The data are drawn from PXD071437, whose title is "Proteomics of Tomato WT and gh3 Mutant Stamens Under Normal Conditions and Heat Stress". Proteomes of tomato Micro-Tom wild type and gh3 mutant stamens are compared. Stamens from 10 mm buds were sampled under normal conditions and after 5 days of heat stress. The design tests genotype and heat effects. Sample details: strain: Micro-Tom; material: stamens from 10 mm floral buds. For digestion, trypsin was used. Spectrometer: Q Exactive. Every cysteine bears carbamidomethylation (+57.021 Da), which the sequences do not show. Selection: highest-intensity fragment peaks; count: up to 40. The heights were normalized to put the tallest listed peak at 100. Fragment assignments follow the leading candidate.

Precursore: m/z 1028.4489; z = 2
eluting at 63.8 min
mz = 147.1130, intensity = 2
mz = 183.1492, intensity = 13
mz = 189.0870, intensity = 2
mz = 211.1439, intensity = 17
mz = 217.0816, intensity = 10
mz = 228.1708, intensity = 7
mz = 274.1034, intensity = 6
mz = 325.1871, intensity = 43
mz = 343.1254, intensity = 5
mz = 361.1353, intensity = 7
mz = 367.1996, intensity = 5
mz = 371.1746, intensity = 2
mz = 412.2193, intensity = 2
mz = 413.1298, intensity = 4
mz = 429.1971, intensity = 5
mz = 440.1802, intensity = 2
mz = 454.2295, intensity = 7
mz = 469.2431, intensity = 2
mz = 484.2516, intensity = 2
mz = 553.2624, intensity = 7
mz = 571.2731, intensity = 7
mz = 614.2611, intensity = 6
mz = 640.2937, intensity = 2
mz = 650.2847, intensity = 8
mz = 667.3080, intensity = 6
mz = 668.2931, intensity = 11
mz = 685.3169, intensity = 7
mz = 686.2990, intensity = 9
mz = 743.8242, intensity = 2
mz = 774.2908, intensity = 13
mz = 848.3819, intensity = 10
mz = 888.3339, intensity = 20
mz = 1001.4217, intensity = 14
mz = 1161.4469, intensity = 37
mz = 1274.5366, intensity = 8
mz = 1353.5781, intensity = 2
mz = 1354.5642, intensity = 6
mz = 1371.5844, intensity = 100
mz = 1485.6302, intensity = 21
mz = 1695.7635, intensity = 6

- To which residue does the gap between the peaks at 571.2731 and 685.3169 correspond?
  The step is 114.0438; asparagine (N) has residue mass 114.0429 and matches it.

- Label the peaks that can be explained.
  y1 (147.11) | internal PL-CO (183.15) | a2 (189.09) | internal PL (211.14) | b2 (217.08) | b3 (274.10) | internal PLN (325.19) | b4-H2O (343.13) | b4 (361.14) | y3 (367.20) | internal PIC (371.17) | internal SPLN (412.22) | b5-H2O (440.18) | y4 (454.23) | b6-H2O (553.26) | b6 (571.27) | y5 (614.26) | b7-H2O (667.31) | b7-NH3 (668.29) | b7 (685.32) | y11++ (686.30) | y6 (774.29) | y14++ (848.38) | y7 (888.33) | y8 (1001.42) | y9 (1161.45) | y10 (1274.54) | y11-H2O (1353.58) | y11-NH3 (1354.56) | y11 (1371.58) | y12 (1485.63) | y14 (1695.76)

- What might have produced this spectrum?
  SEGSPLNPICINCCSGYK
Posterior probability: 99%

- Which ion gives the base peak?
  Ion: y11. m/z: 1371.5844. Corresponds to the last 11 residues (PICINCCSGYK), charge 1+.

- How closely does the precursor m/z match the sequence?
  The deviation from the calculated m/z of 1028.4503 is -1.3 ppm.

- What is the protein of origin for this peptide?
  Wound-induced proteinase inhibitor 2 (P05119), residues 43 to 60 (other genes whose proteins hold it: 1).